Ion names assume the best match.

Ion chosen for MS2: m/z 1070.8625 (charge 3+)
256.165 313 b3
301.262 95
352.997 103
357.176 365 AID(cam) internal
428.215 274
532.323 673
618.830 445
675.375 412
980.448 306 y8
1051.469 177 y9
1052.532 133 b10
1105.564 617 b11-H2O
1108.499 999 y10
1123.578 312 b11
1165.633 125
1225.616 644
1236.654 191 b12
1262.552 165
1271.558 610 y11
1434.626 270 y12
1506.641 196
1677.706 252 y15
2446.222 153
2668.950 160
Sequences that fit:
#1 ALAID(cam)PQNATALLAIGDAYYGANNQNEAYK (confidence 35%)
#2 something else (confidence 65%)
Measured neutral mass: 3209.566 Da

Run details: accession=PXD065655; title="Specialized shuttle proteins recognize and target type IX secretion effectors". The origin of the sample is Flavobacterium johnsoniae. The enzyme used for digestion was trypsin. Spectra from Q Exactive Plus. Peaks come from MaxQuant's processed lists, in which most multiply charged fragments are given as 1+.